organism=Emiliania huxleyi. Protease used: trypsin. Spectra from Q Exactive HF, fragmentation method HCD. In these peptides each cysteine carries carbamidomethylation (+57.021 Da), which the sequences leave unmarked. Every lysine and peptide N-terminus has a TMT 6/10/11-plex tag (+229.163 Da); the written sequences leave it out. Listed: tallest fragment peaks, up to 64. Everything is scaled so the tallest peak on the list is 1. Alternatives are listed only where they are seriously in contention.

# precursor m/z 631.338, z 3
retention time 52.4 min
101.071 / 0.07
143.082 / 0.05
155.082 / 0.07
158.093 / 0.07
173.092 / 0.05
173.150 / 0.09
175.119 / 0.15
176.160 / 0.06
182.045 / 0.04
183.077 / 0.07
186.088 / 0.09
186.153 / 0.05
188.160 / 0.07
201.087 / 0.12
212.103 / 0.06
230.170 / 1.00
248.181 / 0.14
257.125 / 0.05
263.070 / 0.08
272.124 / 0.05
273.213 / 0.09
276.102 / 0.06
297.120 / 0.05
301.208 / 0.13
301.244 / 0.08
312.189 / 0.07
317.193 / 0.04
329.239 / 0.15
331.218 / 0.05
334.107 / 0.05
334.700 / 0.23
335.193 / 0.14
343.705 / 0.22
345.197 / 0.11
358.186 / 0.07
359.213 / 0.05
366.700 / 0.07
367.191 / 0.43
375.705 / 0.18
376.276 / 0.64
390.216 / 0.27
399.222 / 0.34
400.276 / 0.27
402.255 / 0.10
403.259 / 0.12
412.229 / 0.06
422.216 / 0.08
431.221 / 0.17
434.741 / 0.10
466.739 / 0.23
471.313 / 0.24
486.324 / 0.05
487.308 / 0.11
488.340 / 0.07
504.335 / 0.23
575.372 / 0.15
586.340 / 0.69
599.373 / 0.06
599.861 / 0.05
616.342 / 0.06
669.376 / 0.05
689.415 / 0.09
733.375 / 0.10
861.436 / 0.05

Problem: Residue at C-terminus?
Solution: Lysine, symbol K.

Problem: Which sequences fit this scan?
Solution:
1. VAADM(ox)QAAEANAQK, confident

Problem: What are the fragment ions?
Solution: 101.071 (immonium Q); 230.170 (intact tag); 257.125 (int. ANA); 272.124 (int. AAE); 301.244 (a1); 329.239 (b1); 334.107 (int. ADM(ox)); 376.276 (y1); 400.276 (b2); 471.313 (b3); 486.324 (y2-18); 487.308 (y2-17); 504.335 (y2); 575.372 (y3); 586.340 (b4); 669.376 (b5-64); 689.415 (y4); 733.375 (b5); 861.436 (b6)

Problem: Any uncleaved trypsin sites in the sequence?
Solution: None.

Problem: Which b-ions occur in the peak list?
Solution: b1, b2, b3, b4, b5 and b6.